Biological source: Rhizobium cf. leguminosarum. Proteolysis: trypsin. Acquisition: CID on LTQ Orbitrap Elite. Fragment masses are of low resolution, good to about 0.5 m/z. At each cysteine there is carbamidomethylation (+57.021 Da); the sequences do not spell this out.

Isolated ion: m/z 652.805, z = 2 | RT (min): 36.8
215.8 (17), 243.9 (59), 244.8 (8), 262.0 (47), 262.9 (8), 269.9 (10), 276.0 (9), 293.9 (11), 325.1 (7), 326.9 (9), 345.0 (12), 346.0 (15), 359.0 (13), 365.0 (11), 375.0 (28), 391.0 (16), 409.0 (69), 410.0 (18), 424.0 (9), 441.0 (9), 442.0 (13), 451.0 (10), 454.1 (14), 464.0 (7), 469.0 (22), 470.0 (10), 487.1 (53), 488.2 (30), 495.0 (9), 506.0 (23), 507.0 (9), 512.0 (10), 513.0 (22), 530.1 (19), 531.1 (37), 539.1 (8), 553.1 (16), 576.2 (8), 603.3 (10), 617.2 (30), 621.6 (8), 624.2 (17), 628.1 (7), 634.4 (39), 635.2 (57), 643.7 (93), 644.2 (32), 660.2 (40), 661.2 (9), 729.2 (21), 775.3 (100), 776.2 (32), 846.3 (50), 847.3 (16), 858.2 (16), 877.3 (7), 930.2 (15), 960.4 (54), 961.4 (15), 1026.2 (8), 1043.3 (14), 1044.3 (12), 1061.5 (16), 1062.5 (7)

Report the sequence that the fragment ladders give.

The precursor has m/z 652.805 and charge 2+, which gives a neutral mass of 1303.595 Da.

y-ion series, C-terminus onward, starting at 19.018 (water plus a proton):
y2 262.0: +243.0 = a mass that would fit D + K/Q, or E + N, or G + W, or R + S
y3 375.0: +113.0 = L/I
y4 488.2: +113.2 = L/I
y5 603.3: +115.1 = D
y6 660.2: +56.9 = G
y7 775.3: +115.1 = D
y8 846.3: +71.0 = A
y9 960.4: +114.1 = N
y10 1061.5: +101.1 = T
Taking the last y ion from MH+ leaves 243.1 = a mass that would fit D + K/Q, or E + N, or G + W, or R + S

b ladder, starting at 1.007 for a proton, read from the N-terminus:
b(n) 243.9: +242.9 = a mass that would fit D + K/Q, or E + N, or G + W, or R + S
b(n) 345.0: +101.1 = T
b(n) 530.1: +185.1 = a mass that would fit A + N, or G + K/Q
b(n) 930.2: +400.1 = an open gap
b(n) 1043.3: +113.1 = L/I
Gap between the last b ion and the whole peptide (MH+, less water): 243.3 = a mass that would fit D + K/Q, or E + N, or G + W, or R + S

Putting the steps together: [gap 242.9]TNADGDLL[gap 243.0]. This is not a full sequence. Leu and Ile weigh the same, so both are written L.

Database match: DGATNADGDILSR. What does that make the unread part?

DGA weighs 243.086, for the gap of 242.9.
SR weighs 243.133, for the gap of 243.0.
Total: 1303.600 Da calculated, 1303.595 Da from the precursor.

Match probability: 99%
Marked peaks: 243.9 is b3 | 262.0 is y2 | 326.9 is b4-H2O | 345.0 is b4 | 375.0 is y3 | 441.0 is b5-H2O | 442.0 is b5-NH3 | 488.2 is y4 | 512.0 is b6-H2O | 513.0 is b6-NH3 | 530.1 is b6 | 531.1 is y10^2 | 603.3 is y5 | 628.1 is b7-NH3 | 643.7 is precursor-H2O^2 | 660.2 is y6 | 661.2 is y6 M+1 | 775.3 is y7 | 776.2 is y7 M+1 | 846.3 is y8 | 847.3 is y8 M+1 | 930.2 is b10 | 960.4 is y9 | 961.4 is y9 M+1 | 1026.2 is b11-NH3 | 1043.3 is b11 | 1061.5 is y10 | 1062.5 is y10 M+1